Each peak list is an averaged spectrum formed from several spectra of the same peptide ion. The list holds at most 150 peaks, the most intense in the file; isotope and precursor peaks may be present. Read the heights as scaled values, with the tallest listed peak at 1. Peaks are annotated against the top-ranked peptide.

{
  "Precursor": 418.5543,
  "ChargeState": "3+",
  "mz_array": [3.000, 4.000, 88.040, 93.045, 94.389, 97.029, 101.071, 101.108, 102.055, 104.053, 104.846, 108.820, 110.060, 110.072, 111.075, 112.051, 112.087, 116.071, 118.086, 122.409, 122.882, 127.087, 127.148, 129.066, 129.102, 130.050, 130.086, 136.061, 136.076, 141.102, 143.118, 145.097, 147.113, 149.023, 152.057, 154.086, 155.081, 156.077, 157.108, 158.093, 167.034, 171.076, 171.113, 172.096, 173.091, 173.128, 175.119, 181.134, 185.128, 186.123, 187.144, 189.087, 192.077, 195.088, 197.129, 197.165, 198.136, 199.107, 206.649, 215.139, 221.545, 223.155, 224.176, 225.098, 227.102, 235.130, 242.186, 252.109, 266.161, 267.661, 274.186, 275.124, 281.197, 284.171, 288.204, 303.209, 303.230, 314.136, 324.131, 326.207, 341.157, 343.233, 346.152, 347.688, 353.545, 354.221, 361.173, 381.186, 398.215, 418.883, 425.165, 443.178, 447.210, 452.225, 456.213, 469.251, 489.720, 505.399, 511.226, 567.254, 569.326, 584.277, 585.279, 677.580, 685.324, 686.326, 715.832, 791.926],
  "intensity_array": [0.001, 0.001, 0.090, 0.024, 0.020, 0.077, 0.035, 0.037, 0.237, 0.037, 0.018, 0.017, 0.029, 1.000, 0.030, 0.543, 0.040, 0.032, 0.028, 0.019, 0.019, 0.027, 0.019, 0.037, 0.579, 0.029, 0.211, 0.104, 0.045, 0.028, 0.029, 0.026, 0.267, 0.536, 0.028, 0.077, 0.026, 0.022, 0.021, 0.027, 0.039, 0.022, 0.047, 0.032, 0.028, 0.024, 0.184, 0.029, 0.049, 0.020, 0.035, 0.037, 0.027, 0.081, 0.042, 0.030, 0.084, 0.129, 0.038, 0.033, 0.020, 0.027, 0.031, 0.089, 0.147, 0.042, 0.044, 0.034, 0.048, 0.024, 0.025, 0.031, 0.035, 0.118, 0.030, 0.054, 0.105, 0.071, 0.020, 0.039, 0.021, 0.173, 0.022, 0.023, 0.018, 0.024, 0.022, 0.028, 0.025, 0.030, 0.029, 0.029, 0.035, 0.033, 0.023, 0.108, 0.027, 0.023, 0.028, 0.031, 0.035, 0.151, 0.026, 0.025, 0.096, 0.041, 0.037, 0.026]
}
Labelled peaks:
| m/z | ion |
|---|---|
| 147.113 | y1 +K |
| 284.171 | y2 +H |
| 398.215 | y3 +N |
| 469.251 | y4 +A |
| 235.130 | y4^2 |
| 584.277 | y5 +D |
| 685.324 | y6 +T |
| 456.213 | y8^2 +PE |
| 242.186 | b2 +KL |
| 343.233 | b3 +T |
| 569.326 | b5 +PE |
| 129.102 | y1-18 |
| 130.086 | y1-17 |
| 266.161 | y2-18 |
| 381.186 | y3-17 |
| 452.225 | y4-17 |
| 567.254 | y5-17 |
| 447.210 | y8-18^2 |
| 224.176 | b2-18 |
| 326.207 | b3-17 |
| 101.108 | a1 |
| 443.178 | PETD internal |
| 88.040 | D immonium |
| 102.055 | E immonium |
| 110.072 | H immonium |
| 111.075 | H immonium 13C |
| 585.279 | y5 13C |
| 686.326 | y6 13C |
Candidates, best first:
1. KLTPETDANHK	99%
Modifications: none; Chemical formula: C53H88N16O19; Protein: Uncharacterized protein YdiE (ydiE, P0ACX9); Taxon: Escherichia coli; Stretches of unproven order: K1-L2, P4-E5

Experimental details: Sample from Escherichia coli. Fragmentation method: HCD.